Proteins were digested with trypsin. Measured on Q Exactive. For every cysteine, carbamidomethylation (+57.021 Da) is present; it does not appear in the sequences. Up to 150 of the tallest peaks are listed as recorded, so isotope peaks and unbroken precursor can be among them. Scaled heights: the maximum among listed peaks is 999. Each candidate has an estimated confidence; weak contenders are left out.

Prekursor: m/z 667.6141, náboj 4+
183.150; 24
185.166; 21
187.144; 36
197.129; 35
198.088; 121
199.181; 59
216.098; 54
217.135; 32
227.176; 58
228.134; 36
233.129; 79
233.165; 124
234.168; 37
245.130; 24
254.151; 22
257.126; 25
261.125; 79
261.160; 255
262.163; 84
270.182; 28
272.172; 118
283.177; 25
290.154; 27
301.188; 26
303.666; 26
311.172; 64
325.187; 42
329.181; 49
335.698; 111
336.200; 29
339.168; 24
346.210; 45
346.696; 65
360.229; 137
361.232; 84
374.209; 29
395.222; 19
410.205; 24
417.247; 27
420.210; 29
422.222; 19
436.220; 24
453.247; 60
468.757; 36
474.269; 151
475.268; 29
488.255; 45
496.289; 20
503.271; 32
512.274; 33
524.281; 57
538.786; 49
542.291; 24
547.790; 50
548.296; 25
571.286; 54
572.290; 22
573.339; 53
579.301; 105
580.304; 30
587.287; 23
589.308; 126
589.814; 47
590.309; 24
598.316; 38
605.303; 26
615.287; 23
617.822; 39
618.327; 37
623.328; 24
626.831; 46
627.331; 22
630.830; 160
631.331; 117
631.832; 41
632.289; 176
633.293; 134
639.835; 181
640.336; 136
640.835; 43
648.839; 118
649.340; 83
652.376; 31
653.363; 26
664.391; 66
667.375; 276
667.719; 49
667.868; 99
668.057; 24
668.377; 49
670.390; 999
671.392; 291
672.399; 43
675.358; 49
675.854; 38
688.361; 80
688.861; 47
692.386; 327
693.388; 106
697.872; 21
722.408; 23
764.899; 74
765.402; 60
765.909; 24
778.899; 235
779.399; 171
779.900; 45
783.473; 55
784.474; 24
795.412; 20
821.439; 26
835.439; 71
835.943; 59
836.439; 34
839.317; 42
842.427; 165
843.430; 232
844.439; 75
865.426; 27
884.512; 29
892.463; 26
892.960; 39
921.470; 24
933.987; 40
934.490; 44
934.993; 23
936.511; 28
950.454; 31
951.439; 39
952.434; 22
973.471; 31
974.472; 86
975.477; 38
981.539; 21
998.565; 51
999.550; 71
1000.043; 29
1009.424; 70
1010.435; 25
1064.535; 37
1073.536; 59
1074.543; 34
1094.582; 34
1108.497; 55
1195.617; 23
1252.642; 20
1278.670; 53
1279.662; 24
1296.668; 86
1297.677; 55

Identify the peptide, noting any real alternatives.
1. VRGEHLPFSATTPYINTIPVGAQAK (prob. 0.99)

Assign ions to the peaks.
346.210 = y3; 417.247 = y4; 474.269 = y5; 573.339 = y6; 670.390 = y7; 335.698 = y7(2+); 783.473 = y8; 998.565 = y10; 579.301 = b5; 290.154 = b5(2+); 692.386 = b6; 346.696 = b6(2+); 395.222 = b7(2+); 936.511 = b8; 468.757 = b8(2+); 512.274 = b9(2+); 1094.582 = b10; 547.790 = b10(2+); 1195.617 = b11; 598.316 = b11(2+); 1296.668 = b12; 648.839 = b12(2+); 778.899 = b14(2+); 835.439 = b15(2+); 892.463 = b16(2+); 329.181 = y3-NH3; 653.363 = y7-NH3; 981.539 = y10-NH3; 675.358 = b6-NH3; 503.271 = b9-H2O(2+); 538.786 = b10-H2O(2+); 589.308 = b11-H2O(2+); 1278.670 = b12-H2O; 639.835 = b12-H2O(2+); 688.361 = b13-H2O(2+); 933.987 = b17-H2O(2+); 1252.642 = b24-NH3(2+); 664.391 = a6; 197.129 = PV internal; 198.088 = NT-H2O internal; 216.098 = NT internal; 217.135 = PF-CO internal; 228.134 = IN internal; 233.129 = PY-CO internal; 245.130 = PF internal; 254.151 = PVG internal; 257.126 = GAQ internal; 261.125 = PY internal; 325.187 = PVGA internal; 374.209 = PYI internal; 453.247 = PVGAQ internal; 488.255 = PYIN internal; 524.281 = PVGAQA internal; 336.200 = y7(2+) iso1; 475.268 = y5 iso1; 548.296 = b10(2+) iso1; 580.304 = b5 iso1; 589.814 = b11-H2O(2+) iso1; 640.336 = b12-H2O(2+) iso1; 640.835 = b12-H2O(2+) iso2; 649.340 = b12(2+) iso1; 671.392 = y7 iso1; 672.399 = y7 iso2; 688.861 = b13-H2O(2+) iso1; 693.388 = b6 iso1; 779.399 = b14(2+) iso1; 779.900 = b14(2+) iso2; 784.474 = y8 iso1; 835.943 = b15(2+) iso1; 836.439 = b15(2+) iso2; 892.960 = b16(2+) iso1; 934.490 = b17-H2O(2+) iso1; 934.993 = b17-H2O(2+) iso2; 1279.662 = b12-H2O iso1; 1297.677 = b12 iso1

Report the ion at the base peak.
m/z 670.390 = y7; the last 7 residues (PVGAQAK), charge 1+.

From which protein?
Pyruvate dehydrogenase E1 component (aceE, A0AB74DAP9, Burkholderia ubonensis), residues 55 to 79.